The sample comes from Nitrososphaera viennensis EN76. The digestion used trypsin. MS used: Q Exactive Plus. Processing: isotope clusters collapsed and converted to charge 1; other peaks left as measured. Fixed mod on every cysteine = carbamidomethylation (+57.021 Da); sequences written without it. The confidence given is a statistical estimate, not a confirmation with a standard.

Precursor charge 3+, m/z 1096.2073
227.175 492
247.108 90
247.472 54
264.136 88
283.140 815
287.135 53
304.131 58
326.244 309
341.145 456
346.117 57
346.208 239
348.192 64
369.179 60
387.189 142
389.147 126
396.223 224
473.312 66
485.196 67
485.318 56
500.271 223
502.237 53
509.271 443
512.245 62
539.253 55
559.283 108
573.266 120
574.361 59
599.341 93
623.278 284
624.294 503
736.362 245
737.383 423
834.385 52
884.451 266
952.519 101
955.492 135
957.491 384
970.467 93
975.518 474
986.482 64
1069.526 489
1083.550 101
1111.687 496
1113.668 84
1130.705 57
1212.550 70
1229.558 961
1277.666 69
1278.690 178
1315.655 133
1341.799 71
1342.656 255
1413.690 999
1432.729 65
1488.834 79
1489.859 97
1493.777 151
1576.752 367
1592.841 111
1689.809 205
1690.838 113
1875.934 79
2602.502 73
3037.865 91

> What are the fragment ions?
mz,ion
346.208,y(3) +AQK
509.271,y(4) +Y
624.294,y(5) +D
737.383,y(6) +L
884.451,y(7) +F
955.492,y(8) +A
1069.526,y(9) +N
1229.558,y(10) +C
1342.656,y(11) +L
1413.690,y(12) +A
1576.752,y(13) +Y
1689.809,y(14) +L
986.482,y(17)++ +PGQ
227.175,b(2) +LL
326.244,b(3) +V
473.312,b(4) +F
574.361,b(5) +T
975.518,b(9)
1315.655,b(12) +PQD
1212.550,y(10)-NH3
957.491,b(9)-H2O
283.140,internal PGQ
341.145,internal PQD
346.117,internal CNA
348.192,internal VFT
396.223,internal PGQL
539.253,internal FLDY
623.278,internal PQDPGQ

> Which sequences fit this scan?
LLVFTGESQPQDPGQLYALCNAFLDYAQK
Confidence: 0.99

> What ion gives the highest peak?
The peak at m/z 1413.690 belongs to y(12), i.e. the last 12 residues (ALCNAFLDYAQK), charge 1+.

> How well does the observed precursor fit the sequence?
Calc. m/z 1096.2078, error -0.5 ppm.

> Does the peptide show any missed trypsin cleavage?
None.

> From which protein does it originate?
PAC2 family protein (NVIE_012340, A0A060HQM8), residues 79 to 107.